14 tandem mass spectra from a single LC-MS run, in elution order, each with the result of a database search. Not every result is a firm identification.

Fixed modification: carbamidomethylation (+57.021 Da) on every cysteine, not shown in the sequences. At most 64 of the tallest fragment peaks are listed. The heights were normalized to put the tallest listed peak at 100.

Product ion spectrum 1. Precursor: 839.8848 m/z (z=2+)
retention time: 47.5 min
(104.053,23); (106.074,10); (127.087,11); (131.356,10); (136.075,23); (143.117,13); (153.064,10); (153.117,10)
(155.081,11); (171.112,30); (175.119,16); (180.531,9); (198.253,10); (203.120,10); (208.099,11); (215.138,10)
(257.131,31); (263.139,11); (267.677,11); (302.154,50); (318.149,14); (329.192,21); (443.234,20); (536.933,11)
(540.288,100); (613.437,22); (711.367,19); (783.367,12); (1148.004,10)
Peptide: VAMVYGQM[+15.9949]NEPPGNR, probability 0.60; alternatively VAM[+15.9949]VYGQMNEPPGNR, probability 0.30
What each peak is (best match):
mz,ion
104.053,Imm-M
127.087,internal-PG-CO
136.075,Imm-Y
143.117,a_2
155.081,internal-PG
171.112,b_2
175.119,y_1
263.139,internal-VY
302.154,b_3
443.234,y_4
540.288,y_5
783.367,y_7

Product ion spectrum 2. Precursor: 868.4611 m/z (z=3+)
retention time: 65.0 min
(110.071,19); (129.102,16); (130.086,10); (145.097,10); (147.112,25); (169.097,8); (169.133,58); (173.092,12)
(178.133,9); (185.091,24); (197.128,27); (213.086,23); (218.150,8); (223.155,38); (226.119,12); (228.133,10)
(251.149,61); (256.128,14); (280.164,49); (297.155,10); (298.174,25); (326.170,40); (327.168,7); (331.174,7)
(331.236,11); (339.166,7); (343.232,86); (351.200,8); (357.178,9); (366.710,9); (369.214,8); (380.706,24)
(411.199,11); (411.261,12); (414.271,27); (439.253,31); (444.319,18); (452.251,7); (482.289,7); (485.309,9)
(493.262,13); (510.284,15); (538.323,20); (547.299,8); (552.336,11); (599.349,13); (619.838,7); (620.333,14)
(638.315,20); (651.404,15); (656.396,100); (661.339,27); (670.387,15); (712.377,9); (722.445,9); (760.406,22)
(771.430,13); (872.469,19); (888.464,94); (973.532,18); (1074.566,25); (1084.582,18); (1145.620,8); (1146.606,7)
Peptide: HLPQANVQPVTATTATTTTANAAPVK, probability 0.99
What each peak is:
mz,ion
110.071,Imm-H
129.102,y_1-H2O
130.086,y_1-NH3
145.097,internal-TA-CO
147.112,y_1
169.097,internal-AP
169.133,internal-PV-CO
173.092,internal-TA
197.128,internal-PV
223.155,a_2
226.119,internal-PQ
228.133,internal-VQ
251.149,b_2
280.164,internal-PVT-H2O
297.155,internal-PQA
298.174,internal-PVT
331.174,b_6(2+)
343.232,y_3
369.214,internal-PVTA
380.706,b_7(2+)
411.199,internal-PQAN
414.271,y_4
485.309,y_5
493.262,b_9(2+)
547.299,b_5
599.349,y_6
619.838,b_12-H2O(2+)
620.333,b_12-NH3(2+)
661.339,b_6
670.387,y_7
760.406,b_7
771.430,y_8
872.469,y_9
888.464,b_8
973.532,y_10
1074.566,y_11
1084.582,b_10
1145.620,y_12

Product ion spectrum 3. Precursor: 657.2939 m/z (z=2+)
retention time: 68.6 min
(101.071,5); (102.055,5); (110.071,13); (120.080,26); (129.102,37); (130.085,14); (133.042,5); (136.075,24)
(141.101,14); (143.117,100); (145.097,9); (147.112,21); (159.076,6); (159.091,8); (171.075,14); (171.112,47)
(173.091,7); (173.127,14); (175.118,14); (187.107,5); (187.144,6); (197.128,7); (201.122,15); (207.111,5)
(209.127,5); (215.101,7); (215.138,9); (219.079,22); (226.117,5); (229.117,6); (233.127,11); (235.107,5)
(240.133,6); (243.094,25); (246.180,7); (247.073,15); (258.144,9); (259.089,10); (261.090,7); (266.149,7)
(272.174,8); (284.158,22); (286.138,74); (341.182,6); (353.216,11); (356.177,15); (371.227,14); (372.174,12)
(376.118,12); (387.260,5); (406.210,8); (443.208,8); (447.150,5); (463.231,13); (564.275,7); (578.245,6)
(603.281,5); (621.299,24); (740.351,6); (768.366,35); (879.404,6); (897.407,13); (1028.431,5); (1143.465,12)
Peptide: AVDMEFGTGCVK, probability 0.99
What each peak is:
mz,ion
102.055,Imm-E
120.080,Imm-F
129.102,y_1-H2O
130.085,y_1-NH3
133.042,Imm-C(cam)
143.117,a_2
147.112,y_1
159.076,internal-GT
171.112,b_2
187.107,internal-VD-CO
215.101,internal-VD
219.079,internal-DM-CO
246.180,y_2
247.073,internal-DM
258.144,a_3
261.090,internal-ME
286.138,b_3
376.118,internal-DME
406.210,y_3
463.231,y_4
564.275,y_5
621.299,y_6
768.366,y_7
879.404,y_8-H2O
897.407,y_8
1143.465,y_10

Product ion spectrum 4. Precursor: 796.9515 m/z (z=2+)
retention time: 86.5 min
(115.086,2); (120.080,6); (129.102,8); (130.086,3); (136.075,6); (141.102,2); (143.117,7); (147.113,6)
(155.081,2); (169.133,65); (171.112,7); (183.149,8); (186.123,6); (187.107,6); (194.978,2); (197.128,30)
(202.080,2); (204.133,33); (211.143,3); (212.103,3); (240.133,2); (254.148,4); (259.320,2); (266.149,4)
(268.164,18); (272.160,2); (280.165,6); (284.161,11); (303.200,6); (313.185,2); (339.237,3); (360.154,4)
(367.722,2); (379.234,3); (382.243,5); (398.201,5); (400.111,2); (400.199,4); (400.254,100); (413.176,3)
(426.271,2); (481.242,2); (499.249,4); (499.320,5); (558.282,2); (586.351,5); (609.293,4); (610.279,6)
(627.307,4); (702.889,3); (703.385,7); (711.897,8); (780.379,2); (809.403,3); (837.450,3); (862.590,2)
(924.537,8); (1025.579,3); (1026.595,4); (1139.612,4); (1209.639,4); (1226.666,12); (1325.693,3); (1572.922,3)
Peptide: GLPVSNTGAPISVPVGK, probability 0.99
What each peak is:
mz,ion
129.102,y_1-H2O
130.086,y_1-NH3
143.117,a_2
147.113,y_1
169.133,internal-PV-CO
171.112,b_2
183.149,internal-LP-CO
186.123,y_2-H2O
187.107,y_2-NH3
197.128,internal-PV
202.080,internal-SN
204.133,y_2
211.143,internal-LP
254.148,internal-PVG
266.149,internal-PVS-H2O
268.164,b_3
284.161,internal-PVS
303.200,y_3
382.243,y_4-H2O
398.201,internal-PVSN
400.254,y_4
499.249,internal-PVSNT
499.320,y_5
586.351,y_6
702.889,y_15-H2O(2+)
703.385,y_15-NH3(2+)
711.897,y_15(2+)
780.379,b_9-NH3
924.537,y_10
1209.639,y_13-NH3
1226.666,y_13

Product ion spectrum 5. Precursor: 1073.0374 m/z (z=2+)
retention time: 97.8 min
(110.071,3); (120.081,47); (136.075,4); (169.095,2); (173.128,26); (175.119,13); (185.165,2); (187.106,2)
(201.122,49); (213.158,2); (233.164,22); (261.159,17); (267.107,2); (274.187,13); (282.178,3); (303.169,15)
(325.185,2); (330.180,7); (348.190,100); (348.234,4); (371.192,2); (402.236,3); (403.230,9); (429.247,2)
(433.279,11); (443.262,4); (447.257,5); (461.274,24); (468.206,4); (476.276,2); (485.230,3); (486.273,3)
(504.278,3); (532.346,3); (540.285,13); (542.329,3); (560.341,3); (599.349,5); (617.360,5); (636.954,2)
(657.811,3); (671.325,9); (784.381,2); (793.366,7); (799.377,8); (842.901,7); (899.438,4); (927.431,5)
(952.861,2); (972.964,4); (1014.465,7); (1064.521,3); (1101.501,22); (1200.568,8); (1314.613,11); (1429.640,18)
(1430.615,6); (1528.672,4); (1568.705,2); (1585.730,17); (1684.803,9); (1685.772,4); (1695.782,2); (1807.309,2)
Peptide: SIFIVGVDNVSSQQMHEVR, probability 0.99
What each peak is:
mz,ion
110.071,Imm-H
120.081,Imm-F
169.095,internal-VS-H2O
173.128,a_2
175.119,y_1
185.165,internal-IV-CO
187.106,internal-VS
201.122,b_2
213.158,internal-IV
233.164,internal-IF-CO
261.159,internal-IF
267.107,internal-HE
274.187,y_2
330.180,b_3-H2O
348.190,b_3
371.192,internal-VGVD
403.230,y_3
433.279,a_4
443.262,b_4-H2O
461.274,b_4
532.346,a_5
540.285,y_4
542.329,b_5-H2O
560.341,b_5
599.349,b_6-H2O
617.360,b_6
657.811,y_11(2+)
671.325,y_5
793.366,y_14(2+)
799.377,y_6
842.901,y_15(2+)
899.438,y_16(2+)
927.431,y_7
972.964,y_17(2+)
1014.465,y_8
1064.521,p-NH3(2+)
1101.501,y_9
1200.568,y_10
1314.613,y_11
1429.640,y_12
1568.705,y_14-NH3
1585.730,y_14
1684.803,y_15

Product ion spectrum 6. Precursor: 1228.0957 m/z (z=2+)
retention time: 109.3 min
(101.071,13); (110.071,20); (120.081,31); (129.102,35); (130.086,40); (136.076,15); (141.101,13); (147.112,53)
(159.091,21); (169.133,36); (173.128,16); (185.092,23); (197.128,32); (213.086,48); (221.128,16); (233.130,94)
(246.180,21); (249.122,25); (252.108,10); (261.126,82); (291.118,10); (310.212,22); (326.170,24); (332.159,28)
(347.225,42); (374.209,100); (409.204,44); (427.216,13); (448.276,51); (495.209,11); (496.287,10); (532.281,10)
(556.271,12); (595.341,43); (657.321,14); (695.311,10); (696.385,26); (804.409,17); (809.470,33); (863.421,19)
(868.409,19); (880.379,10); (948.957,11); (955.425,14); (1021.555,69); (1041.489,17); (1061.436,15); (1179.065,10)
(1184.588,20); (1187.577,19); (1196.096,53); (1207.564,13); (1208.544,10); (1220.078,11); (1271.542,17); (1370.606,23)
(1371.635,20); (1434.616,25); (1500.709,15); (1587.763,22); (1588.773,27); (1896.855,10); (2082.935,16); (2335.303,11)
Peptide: M[+15.9949]IIWGNHSSTQYPDLTFTTVK, probability 0.99
What each peak is:
mz,ion
101.071,Imm-Q
110.071,Imm-H
120.081,Imm-F
129.102,y_1-H2O
130.086,y_1-NH3
136.076,Imm-Y
147.112,y_1
159.091,Imm-W
185.092,internal-PD-CO
197.128,b_2-CH4SO
213.086,internal-PD
221.128,internal-TF-CO
233.130,a_2
246.180,y_2
249.122,internal-TF
252.108,internal-NH
261.126,b_2
310.212,b_3-CH4SO
326.170,internal-PDL
347.225,y_3
374.209,b_3
427.216,internal-PDLT
448.276,y_4
495.209,internal-WGNH
496.287,b_4-CH4SO
595.341,y_5
696.385,y_6
804.409,b_7-CH4SO
809.470,y_7
868.409,b_7
1021.555,y_9
1041.489,y_18(2+)
1196.096,p-CH4SO(2+)
1587.763,y_14
1588.773,y_14 isotope

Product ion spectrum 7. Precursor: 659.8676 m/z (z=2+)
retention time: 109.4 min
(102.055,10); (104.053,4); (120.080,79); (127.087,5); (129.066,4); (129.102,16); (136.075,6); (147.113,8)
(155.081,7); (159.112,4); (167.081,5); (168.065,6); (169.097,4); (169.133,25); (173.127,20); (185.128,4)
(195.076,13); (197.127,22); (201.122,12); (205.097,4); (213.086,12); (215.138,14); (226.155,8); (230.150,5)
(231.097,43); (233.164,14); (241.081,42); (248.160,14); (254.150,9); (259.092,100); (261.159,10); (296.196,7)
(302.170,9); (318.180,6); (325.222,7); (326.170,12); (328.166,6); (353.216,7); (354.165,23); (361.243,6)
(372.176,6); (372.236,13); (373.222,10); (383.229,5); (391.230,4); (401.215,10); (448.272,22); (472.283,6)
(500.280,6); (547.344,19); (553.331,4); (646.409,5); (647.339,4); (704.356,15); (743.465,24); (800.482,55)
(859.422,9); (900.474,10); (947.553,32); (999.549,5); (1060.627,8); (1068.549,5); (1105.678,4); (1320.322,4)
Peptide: EEIFGPVVSLTK, probability 0.95
What each peak is:
mz,ion
102.055,a_1
120.080,Imm-F
127.087,internal-GP-CO
129.102,y_1-H2O
147.113,y_1
155.081,internal-GP
169.133,internal-PV-CO
173.127,internal-SL-CO
197.127,internal-PV
201.122,internal-SL
205.097,internal-FG
215.138,internal-LT
230.150,y_2-H2O
231.097,a_2
233.164,internal-IF-CO
241.081,b_2-H2O
248.160,y_2
254.150,internal-GPV
259.092,b_2
261.159,internal-IF
296.196,internal-PVV
302.170,internal-SLT
318.180,internal-IFG
353.216,internal-GPVV
354.165,b_3-H2O
361.243,y_3
372.176,b_3
372.236,y_7(2+)
383.229,internal-PVVS
401.215,internal-FGPV
448.272,y_4
547.344,y_5
646.409,y_6
743.465,y_7
800.482,y_8
947.553,y_9
1060.627,y_10

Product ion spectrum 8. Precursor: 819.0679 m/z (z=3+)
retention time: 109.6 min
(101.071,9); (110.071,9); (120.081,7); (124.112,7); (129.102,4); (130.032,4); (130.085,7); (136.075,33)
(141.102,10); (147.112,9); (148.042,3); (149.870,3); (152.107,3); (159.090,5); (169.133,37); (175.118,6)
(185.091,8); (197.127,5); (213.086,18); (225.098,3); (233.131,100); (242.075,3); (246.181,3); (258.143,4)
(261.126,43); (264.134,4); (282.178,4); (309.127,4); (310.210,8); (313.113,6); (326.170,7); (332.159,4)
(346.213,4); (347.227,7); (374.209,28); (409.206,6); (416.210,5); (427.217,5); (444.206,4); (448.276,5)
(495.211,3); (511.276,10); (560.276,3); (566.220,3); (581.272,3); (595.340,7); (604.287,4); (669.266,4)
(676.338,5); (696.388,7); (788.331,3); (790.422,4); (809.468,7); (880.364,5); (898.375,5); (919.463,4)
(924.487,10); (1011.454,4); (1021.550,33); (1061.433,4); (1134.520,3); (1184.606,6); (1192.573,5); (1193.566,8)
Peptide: M[+15.9949]IIWGNHSSTQYPDLTFTTVK, probability 0.99
What each peak is:
mz,ion
101.071,Imm-Q
110.071,Imm-H
120.081,Imm-F
129.102,y_1-H2O
130.085,y_1-NH3
136.075,Imm-Y
147.112,y_1
159.090,Imm-W
185.091,internal-PD-CO
197.127,b_2-CH4SO
213.086,internal-PD
225.098,internal-HS
233.131,a_2
246.181,y_2
261.126,b_2
309.127,internal-GNH
310.210,b_3-CH4SO
326.170,internal-PDL
346.213,a_3
347.227,y_3
374.209,b_3
427.217,internal-PDLT
448.276,y_4
495.211,internal-WGNH
511.276,y_9(2+)
560.276,b_4
595.340,y_5
696.388,y_6
809.468,y_7
924.487,y_8
1021.550,y_9
1184.606,y_10

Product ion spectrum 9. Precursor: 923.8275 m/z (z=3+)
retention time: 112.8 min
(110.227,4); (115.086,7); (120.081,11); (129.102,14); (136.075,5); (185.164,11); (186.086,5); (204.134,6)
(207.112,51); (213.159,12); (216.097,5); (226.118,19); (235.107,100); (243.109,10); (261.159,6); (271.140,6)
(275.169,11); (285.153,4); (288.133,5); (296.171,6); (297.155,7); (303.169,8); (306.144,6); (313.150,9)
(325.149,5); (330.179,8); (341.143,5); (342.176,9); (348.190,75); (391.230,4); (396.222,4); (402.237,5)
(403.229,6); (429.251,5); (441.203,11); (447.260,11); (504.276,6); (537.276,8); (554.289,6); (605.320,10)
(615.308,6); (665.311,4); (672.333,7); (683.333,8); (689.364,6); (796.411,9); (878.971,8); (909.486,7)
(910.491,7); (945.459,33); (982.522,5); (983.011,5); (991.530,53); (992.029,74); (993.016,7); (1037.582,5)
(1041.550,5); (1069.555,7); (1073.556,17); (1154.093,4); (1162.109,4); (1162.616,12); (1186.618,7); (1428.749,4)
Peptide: SFLVANGVPQSQLELIKPQDTTGAAGK, probability 0.99
What each peak is:
mz,ion
120.081,Imm-F
129.102,y_1-H2O
185.164,internal-LV-CO
186.086,internal-AN
204.134,y_2
207.112,a_2
213.159,internal-LV
216.097,internal-QS
226.118,internal-PQ
235.107,b_2
243.109,internal-ANG
261.159,internal-FL
271.140,internal-NGV
275.169,y_3
285.153,internal-VAN
303.169,y_7(2+)
313.150,internal-PQS
330.179,b_3-H2O
341.143,internal-PQD
342.176,internal-VANG
348.190,b_3
403.229,y_5
429.251,b_4-H2O
447.260,b_4
504.276,y_6
537.276,y_11(2+)
554.289,internal-PQSQL
605.320,y_7
615.308,b_6-NH3
672.333,b_7-NH3
683.333,internal-PQSQLE
689.364,b_7
878.971,y_17(2+)
945.459,y_10
982.522,y_19-H2O(2+)
983.011,y_19-NH3(2+)
991.530,y_19(2+)
992.029,y_19(2+) isotope
1073.556,y_11
1162.109,y_23(2+)
1428.749,y_14

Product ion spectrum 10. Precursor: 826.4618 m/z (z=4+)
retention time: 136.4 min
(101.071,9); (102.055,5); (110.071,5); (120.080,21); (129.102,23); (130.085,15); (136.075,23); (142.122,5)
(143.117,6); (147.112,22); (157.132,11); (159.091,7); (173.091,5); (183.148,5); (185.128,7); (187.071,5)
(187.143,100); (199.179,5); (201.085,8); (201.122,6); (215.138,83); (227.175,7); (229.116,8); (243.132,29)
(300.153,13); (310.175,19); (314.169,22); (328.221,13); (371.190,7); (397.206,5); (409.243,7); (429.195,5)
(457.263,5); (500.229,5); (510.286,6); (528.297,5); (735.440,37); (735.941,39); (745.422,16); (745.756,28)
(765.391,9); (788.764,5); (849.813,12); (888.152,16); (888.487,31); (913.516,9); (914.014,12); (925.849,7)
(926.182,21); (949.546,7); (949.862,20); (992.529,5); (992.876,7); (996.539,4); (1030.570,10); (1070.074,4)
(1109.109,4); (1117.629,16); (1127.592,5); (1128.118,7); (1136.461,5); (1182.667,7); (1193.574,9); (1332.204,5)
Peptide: TLLEAIDAIEPPTRPTDKPLRLPLQDVYK, probability 0.90
What each peak is:
mz,ion
101.071,Imm-Q
102.055,Imm-E
129.102,y_1-H2O
130.085,y_1-NH3
136.075,Imm-Y
147.112,y_1
157.132,internal-AI-CO
173.091,internal-EA-CO
185.128,internal-AI
187.071,internal-DA
187.143,a_2
199.179,internal-LL-CO
201.085,internal-EA
201.122,internal-ID-CO
215.138,b_2
227.175,internal-LL
229.116,internal-ID
243.132,internal-LE
300.153,internal-AID
310.175,y_2
314.169,internal-LEA
328.221,b_3
371.190,internal-AIDA
409.243,y_3
429.195,internal-EAID
457.263,b_4
510.286,b_5-H2O
528.297,b_5
735.440,y_12(2+)
735.941,y_12(2+) isotope
745.422,y_19(3+)
745.756,y_19(3+) isotope
849.813,y_22(3+)
888.152,y_23(3+)
888.487,y_23(3+) isotope
925.849,y_24(3+)
926.182,y_24(3+) isotope
992.529,y_26(3+)
1109.109,y_19-NH3(2+)
1117.629,y_19(2+)

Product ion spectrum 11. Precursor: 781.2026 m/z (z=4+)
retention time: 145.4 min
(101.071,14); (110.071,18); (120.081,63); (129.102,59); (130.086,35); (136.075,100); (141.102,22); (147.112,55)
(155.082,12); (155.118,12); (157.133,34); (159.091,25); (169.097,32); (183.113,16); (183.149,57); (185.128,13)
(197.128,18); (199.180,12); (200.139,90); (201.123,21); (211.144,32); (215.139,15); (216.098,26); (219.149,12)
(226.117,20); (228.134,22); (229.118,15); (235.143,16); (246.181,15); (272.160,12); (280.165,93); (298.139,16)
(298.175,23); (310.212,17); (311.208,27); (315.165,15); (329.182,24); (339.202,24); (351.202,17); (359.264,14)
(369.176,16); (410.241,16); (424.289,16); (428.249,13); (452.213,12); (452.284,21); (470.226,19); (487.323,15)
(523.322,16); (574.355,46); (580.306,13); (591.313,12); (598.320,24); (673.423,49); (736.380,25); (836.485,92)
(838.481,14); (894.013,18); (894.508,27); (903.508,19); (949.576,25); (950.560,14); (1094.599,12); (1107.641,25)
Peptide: IGPALATGNTVVLKPAEATPLSALYVSQLVK, probability 0.90
What each peak is:
mz,ion
101.071,Imm-Q
129.102,y_1-H2O
130.086,y_1-NH3
136.075,Imm-Y
147.112,y_1
226.117,internal-GPA
246.181,y_2
272.160,internal-LSA
280.165,internal-PLS-H2O
298.139,internal-PAE
298.175,internal-PLS
311.208,a_4
315.165,internal-NTV
329.182,internal-SQL
339.202,b_4
359.264,y_3
369.176,internal-PAEA
424.289,a_5
428.249,internal-VSQL
452.284,b_5
470.226,internal-PAEAT
487.323,y_4
523.322,b_6
574.355,y_5
673.423,y_6
836.485,y_7
949.576,y_8
1107.641,y_10

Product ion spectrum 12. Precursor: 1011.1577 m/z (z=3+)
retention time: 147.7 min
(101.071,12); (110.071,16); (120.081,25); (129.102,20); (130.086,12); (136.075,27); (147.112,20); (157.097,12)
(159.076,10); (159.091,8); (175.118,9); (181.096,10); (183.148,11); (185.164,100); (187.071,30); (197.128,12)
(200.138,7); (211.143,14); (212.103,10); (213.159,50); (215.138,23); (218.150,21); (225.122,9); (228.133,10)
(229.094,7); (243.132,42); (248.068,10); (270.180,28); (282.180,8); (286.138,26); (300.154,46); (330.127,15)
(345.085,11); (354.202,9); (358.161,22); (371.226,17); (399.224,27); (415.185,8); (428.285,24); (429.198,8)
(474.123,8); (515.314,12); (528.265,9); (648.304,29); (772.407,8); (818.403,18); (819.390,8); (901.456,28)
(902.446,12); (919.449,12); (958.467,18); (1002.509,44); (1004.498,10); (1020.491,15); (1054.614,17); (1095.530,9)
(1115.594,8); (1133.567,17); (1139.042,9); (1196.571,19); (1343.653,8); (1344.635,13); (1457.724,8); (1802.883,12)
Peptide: LVGELEDSCINPTFIFGHPQMMSPLAK, probability 0.90
What each peak is:
mz,ion
101.071,Imm-Q
110.071,Imm-H
120.081,Imm-F
129.102,y_1-H2O
130.086,y_1-NH3
147.112,y_1
185.164,a_2
200.138,y_2-H2O
213.159,b_2
218.150,y_2
270.180,b_3
282.180,internal-PLA
286.138,internal-VGE
300.154,internal-GEL
358.161,internal-LED
371.226,a_4
399.224,b_4
428.285,y_4
429.198,internal-GELE
515.314,y_5
901.456,y_16(2+)
958.467,y_17(2+)
1002.509,y_9
1343.653,y_12

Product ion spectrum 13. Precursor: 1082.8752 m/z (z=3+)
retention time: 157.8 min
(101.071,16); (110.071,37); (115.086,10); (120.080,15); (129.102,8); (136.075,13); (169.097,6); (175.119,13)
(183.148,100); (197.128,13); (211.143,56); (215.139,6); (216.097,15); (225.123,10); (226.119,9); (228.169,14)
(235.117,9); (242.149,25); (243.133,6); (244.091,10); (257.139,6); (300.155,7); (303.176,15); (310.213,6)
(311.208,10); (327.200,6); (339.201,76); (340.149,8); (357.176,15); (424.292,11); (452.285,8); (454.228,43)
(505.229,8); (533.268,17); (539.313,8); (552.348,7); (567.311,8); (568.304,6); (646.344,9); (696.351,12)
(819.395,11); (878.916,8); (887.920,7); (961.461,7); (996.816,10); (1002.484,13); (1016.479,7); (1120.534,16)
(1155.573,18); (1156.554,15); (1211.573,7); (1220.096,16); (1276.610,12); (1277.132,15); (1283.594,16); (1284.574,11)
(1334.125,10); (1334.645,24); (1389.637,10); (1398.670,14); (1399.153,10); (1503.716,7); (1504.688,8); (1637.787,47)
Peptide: AGLPLQDLEFIQFHPSGIYGSGCLITEGAR, probability 0.99
What each peak is:
mz,ion
101.071,a_2
110.071,Imm-H
120.080,Imm-F
136.075,Imm-Y
175.119,y_1
183.148,internal-LP-CO
197.128,internal-IT-H2O
211.143,internal-LP
215.139,internal-IT
216.097,internal-QD-CO
225.123,internal-LE-H2O
235.117,internal-HP
242.149,b_3
243.133,internal-LE
244.091,internal-QD
303.176,y_3
311.208,a_4
339.201,b_4
357.176,internal-LQD
424.292,a_5
452.285,b_5
454.228,internal-PLQD
505.229,internal-DLEF
533.268,y_5
567.311,internal-PLQDL
646.344,y_6
696.351,internal-PLQDLE
819.395,y_16(2+)
878.916,y_17-H2O(2+)
887.920,y_17(2+)
961.461,y_18(2+)
1016.479,y_19-H2O(2+)
1120.534,y_11
1155.573,y_21(2+)
1211.573,y_22-NH3(2+)
1220.096,y_22(2+)
1276.610,y_23(2+)
1283.594,y_12
1334.125,y_24(2+)
1389.637,y_25-NH3(2+)
1637.787,y_16

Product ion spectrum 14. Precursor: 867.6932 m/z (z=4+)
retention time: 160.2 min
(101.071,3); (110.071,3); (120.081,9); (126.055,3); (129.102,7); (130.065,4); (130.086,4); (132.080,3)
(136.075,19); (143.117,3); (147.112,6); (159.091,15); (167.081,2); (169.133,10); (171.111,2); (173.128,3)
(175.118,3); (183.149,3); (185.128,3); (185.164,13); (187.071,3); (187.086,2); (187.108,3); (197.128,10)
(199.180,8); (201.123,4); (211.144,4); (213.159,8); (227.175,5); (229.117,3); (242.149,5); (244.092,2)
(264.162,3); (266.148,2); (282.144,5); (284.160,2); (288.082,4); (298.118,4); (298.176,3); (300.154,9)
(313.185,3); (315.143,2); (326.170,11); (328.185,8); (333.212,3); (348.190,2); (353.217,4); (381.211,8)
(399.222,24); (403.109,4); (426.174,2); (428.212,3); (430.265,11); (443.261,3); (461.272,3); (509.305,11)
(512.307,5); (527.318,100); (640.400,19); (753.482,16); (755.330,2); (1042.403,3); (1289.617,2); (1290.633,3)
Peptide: VIDALQLSDNYGIATPVEWQDGDDVIIPPSVK, probability 0.90
What each peak is:
mz,ion
101.071,Imm-Q
129.102,y_1-H2O
130.086,y_1-NH3
136.075,Imm-Y
143.117,internal-GI-CO
147.112,y_1
159.091,Imm-W
169.133,internal-PV-CO
171.111,internal-GI
173.128,internal-LS-CO
183.149,internal-IP-CO
185.128,internal-AL
185.164,a_2
187.071,internal-DA
187.108,internal-SV
197.128,internal-PV
199.180,internal-II-CO
201.123,internal-LS
211.144,internal-IP
213.159,b_2
227.175,internal-II
229.117,internal-ID
242.149,internal-LQ
244.092,internal-QD
264.162,y_5(2+)
266.148,internal-PSV-H2O
282.144,internal-PPS
284.160,internal-PSV
288.082,internal-DGD
298.176,internal-TPV
300.154,internal-IDA
313.185,internal-ALQ
315.143,internal-WQ
326.170,internal-PVE
328.185,b_3
333.212,y_3
381.211,b_4-H2O
399.222,b_4
403.109,internal-DGDD
428.212,internal-DALQ
430.265,y_4
509.305,y_5-H2O
512.307,b_5
527.318,y_5
640.400,y_6
753.482,y_7
755.330,internal-PVEWQD

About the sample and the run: Digestion protease: trypsin. Run on Q Exactive, fragmented with HCD.